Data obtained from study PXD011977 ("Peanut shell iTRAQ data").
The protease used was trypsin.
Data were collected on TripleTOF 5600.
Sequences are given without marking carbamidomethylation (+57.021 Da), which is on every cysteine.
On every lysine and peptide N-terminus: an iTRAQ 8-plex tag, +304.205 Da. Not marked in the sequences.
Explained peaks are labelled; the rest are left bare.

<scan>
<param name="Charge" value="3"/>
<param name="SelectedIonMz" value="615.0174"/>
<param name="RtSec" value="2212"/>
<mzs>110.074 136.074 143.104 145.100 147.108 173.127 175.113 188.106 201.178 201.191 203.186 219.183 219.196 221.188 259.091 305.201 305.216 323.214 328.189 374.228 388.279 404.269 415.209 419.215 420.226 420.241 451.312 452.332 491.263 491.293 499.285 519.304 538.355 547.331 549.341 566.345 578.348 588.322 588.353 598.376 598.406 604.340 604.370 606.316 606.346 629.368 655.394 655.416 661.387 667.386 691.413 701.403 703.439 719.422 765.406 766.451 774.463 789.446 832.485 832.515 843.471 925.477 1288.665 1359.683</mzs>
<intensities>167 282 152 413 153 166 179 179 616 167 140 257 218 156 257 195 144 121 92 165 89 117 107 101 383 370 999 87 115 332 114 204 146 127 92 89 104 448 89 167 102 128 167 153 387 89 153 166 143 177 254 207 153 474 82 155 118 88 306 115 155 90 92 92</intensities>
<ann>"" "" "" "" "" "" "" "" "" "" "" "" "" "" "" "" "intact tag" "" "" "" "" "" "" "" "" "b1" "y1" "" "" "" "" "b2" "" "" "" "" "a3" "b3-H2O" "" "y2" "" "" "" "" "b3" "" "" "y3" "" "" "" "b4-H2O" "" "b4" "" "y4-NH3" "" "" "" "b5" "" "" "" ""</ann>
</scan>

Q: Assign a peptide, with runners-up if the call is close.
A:
- DVSLLLDQGFK (0.99)

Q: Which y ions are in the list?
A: y1, y2 and y3.